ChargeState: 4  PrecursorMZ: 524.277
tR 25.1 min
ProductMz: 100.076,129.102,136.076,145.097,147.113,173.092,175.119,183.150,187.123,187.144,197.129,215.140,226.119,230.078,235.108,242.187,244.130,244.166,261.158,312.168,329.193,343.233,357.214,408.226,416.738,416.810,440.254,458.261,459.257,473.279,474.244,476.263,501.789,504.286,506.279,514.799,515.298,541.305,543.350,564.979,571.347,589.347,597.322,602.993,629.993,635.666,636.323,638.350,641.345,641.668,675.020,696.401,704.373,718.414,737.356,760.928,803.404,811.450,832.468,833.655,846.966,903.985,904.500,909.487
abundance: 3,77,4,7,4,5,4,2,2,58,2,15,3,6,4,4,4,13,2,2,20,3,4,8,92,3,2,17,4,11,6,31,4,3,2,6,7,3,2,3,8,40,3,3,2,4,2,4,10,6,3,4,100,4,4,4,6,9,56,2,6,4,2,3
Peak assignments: 147.113: y1, 261.158: y2, 638.350: y5, 696.401: y11(2+), 760.928: y12(2+), 811.450: y13(2+), 541.305: y13(3+), 846.966: y14(2+), 564.979: y14(3+), 903.985: y15(2+), 602.993: y15(3+), 641.345: y16(3+), 675.020: y17(3+), 173.092: b2, 129.102: y1-H2O, 244.130: y2-NH3, 145.097: a2, 136.076: Y immonium
Proposed sequence: ATDNATELRDQLKLTYNK - 90%
Calculated mass: 2093.0753 Da; Explained intensity: 21%; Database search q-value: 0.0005; Residues whose order the peaks leave open: L8-K13, L14-Y16
Likely co-fragmented peptide: TLKDIFPGR [z=2] - 175.119: y1, 215.140: b2, 329.193: y3, 343.233: b3, 458.261: b4, 476.263: y4, 571.347: b5, 589.347: y5, 704.373: y6, 718.414: b6, 832.468: y7

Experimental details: Species in the dataset: Cellulophaga lytica and Pseudosulfitobacter pseudonitzschiae. Experimental condition: material: cells from agar colonies; medium: RMAR agar (1.2% agar). Digestion was done with trypsin. Measured on Orbitrap Exploris 480 (HCD).